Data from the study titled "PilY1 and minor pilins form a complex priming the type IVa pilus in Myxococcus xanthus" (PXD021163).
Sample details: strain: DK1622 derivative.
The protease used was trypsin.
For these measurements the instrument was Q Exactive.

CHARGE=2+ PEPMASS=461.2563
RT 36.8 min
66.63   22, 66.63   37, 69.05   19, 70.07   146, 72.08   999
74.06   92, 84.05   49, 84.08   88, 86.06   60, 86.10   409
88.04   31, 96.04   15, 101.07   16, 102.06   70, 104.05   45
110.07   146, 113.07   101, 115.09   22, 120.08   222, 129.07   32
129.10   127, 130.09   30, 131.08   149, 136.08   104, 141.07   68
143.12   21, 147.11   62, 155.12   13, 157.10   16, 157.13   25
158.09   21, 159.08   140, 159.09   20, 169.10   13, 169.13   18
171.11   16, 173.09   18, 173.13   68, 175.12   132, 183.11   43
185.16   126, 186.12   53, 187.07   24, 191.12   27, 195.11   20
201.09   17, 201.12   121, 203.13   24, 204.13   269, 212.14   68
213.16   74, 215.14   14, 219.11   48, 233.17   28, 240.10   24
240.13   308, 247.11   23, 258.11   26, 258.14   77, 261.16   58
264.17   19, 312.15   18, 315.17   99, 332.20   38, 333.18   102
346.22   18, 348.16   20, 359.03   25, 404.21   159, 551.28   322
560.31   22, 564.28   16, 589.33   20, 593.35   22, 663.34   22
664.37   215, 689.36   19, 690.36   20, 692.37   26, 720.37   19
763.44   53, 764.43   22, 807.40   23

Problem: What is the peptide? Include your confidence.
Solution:
1) GTVLFAEGK (0.99)

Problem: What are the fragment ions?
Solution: 72.08: immonium V | 74.06: immonium T | 84.05: immonium E-H2O | 84.08: immonium K-NH3 | 86.10: immonium L/I | 102.06: immonium E | 120.08: immonium F | 129.10: y1-H2O | 130.09: y1-NH3 | 131.08: a2 | 141.07: b2-H2O | 147.11: y1 | 159.08: b2 | 173.09: int(AE-CO) | 173.13: int(TV-CO) | 183.11: int(TV-H2O) | 185.16: int(VL-CO) | 186.12: y2-H2O | 187.07: int(EG) | 191.12: int(FA-CO) | 201.09: int(AE) | 201.12: int(TV) | 204.13: y2 | 213.16: int(VL) | 219.11: int(FA) | 233.17: int(LF-CO) | 240.10: int(AEG-H2O) | 240.13: b3-H2O | 258.11: int(AEG) | 258.14: b3 | 261.16: int(LF) | 315.17: y3-H2O | 332.20: int(LFA) | 333.18: y3 | 348.16: int(FAE) | 404.21: y4 | 551.28: y5 | 589.33: b6 | 664.37: y6 | 763.44: y7